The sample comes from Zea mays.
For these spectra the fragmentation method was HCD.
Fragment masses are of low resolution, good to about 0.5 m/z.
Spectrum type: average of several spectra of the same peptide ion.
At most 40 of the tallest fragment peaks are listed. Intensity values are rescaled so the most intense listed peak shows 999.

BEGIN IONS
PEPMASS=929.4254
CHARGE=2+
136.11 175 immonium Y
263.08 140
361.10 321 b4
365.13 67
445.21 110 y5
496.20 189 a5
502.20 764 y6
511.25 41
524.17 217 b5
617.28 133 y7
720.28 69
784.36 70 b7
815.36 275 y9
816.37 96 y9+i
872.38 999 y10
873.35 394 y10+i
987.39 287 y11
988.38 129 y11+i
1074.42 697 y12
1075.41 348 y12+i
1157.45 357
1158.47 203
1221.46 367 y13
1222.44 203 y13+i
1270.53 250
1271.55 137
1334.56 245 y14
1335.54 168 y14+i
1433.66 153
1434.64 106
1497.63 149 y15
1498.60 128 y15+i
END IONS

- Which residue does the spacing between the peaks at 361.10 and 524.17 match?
  With a residue mass of 163.06, tyrosine (Y) matches the gap of 163.07.

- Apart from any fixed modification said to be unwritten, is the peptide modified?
  Yes. Modification(s): oxidation on M7.

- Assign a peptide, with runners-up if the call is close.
  GGFVYLM(+15.99)SDGPTDGGGGVR
ID confidence: 0.99

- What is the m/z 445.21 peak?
  At m/z 445.21: y5, corresponding to the last 5 residues (GGGVR), charge 1+.

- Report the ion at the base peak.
  m/z 872.38, ion y10, the last 10 residues (GPTDGGGGVR), charge 1+.

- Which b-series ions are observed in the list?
  b4, b5 and b7.

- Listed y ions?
  y5, y6, y7, y9, y10, y11, y12, y13, y14 and y15.